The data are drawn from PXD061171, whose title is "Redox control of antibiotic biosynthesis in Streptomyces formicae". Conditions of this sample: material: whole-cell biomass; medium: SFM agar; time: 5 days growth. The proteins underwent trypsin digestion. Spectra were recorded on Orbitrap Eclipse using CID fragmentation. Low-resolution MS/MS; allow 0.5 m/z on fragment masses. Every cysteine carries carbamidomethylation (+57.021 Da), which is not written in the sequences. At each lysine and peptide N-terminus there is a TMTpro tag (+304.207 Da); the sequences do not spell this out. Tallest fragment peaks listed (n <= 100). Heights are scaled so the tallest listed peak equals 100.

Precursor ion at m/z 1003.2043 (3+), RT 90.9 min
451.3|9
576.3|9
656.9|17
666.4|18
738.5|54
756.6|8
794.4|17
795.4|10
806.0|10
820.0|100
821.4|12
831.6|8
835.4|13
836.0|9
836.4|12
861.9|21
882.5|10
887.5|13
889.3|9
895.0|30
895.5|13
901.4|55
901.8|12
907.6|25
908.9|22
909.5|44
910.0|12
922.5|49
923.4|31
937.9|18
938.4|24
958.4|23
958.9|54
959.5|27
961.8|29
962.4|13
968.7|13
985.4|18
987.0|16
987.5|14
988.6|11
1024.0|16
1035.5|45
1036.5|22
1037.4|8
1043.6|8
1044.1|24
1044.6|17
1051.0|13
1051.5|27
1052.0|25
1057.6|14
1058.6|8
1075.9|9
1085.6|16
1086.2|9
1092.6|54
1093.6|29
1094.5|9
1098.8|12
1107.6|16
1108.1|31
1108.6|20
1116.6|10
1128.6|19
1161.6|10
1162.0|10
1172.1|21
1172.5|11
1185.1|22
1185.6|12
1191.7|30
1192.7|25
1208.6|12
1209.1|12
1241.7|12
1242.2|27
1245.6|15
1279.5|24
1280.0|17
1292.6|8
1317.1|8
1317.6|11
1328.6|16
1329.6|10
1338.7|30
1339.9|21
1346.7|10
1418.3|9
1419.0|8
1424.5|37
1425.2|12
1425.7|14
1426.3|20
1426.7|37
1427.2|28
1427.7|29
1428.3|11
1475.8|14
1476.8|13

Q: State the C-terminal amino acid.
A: Lysine, i.e. K.

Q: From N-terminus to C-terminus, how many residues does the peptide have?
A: Number of residues: 21.

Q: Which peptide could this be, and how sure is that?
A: AAECADLPLTWHFVGQLQTNK
Probability correct: 0.99
Other candidates: -

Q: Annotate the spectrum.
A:
  738.5 y10++
  1092.6 y7+
  958.9 b14++
  922.5 b6+
  1035.5 b7+
  909.5 b13++
  923.4 b6+ 13C
  1338.7 y9+
  1191.7 y8+
  1093.6 y7+ 13C
  907.6 y5+
  1192.7 y8+ 13C
  1036.5 b7+ 13C
  1339.9 y9+ 13C
  666.4 y3+
  794.4 y4+
  987.0 b15++ or y14++
  1107.6 b17++
  1245.6 b9+
  1475.8 y10+
  835.4 b12++
  1051.0 b16++
  1476.8 y10+ 13C
  1346.7 b10+
  795.4 y4+ 13C
  451.3 y1+
  576.3 b3+
  1043.6 y15++
  831.6 y11++

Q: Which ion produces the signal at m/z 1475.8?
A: You are looking at y10+ at m/z 1475.8, which corresponds to the last 10 residues (HFVGQLQTNK), charge 1+.

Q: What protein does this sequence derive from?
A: Pyridoxal phosphate homeostasis protein (KY5_2060c, A0A291Q6A5), residues 70 to 90.

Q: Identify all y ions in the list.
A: y1, y3, y4, y5, y7, y8, y9, y10, y11 and y15.